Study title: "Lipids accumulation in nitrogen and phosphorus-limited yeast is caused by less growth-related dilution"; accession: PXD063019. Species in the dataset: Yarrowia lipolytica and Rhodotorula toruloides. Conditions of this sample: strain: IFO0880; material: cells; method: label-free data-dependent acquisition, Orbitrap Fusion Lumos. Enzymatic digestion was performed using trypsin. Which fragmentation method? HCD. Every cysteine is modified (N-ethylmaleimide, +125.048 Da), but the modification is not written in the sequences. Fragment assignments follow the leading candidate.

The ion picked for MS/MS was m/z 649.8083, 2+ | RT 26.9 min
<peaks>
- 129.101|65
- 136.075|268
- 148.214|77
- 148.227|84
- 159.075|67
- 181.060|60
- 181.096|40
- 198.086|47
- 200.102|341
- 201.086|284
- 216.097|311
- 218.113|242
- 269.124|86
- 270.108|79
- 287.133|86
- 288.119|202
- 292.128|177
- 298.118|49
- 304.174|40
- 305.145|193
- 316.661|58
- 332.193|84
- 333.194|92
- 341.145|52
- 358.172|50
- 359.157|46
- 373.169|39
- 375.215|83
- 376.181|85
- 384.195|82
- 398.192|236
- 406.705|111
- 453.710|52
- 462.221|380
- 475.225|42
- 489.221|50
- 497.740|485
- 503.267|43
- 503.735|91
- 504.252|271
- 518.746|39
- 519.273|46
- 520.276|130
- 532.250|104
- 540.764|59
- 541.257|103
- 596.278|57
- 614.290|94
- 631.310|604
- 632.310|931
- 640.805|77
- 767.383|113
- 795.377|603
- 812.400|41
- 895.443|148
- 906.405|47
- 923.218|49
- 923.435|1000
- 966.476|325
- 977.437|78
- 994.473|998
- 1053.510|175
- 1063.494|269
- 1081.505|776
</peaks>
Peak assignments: 218.11 (y(2)) | 305.15 (y(3)) | 376.18 (y(4)) | 304.17 (b(2)) | 375.22 (b(3)) | 504.25 (b(4)) | 632.31 (b(5)) | 316.66 (b(5)(2+)) | 795.38 (b(6)) | 398.19 (b(6)(2+)) | 923.44 (b(7)) | 462.22 (b(7)(2+)) | 994.47 (b(8)) | 497.74 (b(8)(2+)) | 1081.51 (b(9)) | 541.26 (b(9)(2+)) | 200.10 (y(2)-H2O) | 201.09 (y(2)-NH3) | 287.13 (y(3)-H2O) | 288.12 (y(3)-NH3) | 358.17 (y(4)-H2O) | 359.16 (y(4)-NH3) | 906.41 (b(7)-NH3) | 453.71 (b(7)-NH3(2+)) | 977.44 (b(8)-NH3) | 489.22 (b(8)-NH3(2+)) | 1063.49 (b(9)-H2O) | 532.25 (b(9)-H2O(2+)) | 596.28 (b(10)-H2O(2+)) | 767.38 (a(6)) | 895.44 (a(7)) | 966.48 (a(8)) | 1053.51 (a(9)) | 640.81 (p-H2O(2+)) | 159.08 (int AS) | 198.09 (int SQ-H2O) | 216.10 (int SQ) | 292.13 (int QY) | 136.08 (imm(Y))
Possible sequences:
* RFAEQYQASQA (99%)
Modifications: none
Monoisotopic mass: 1297.6051 Da
Mass error: -2.4 ppm
Explained intensity: 81%
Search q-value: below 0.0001
Termini: one end was not made by the enzyme
Residues the ladder does not order: R1-F2, Q10-A11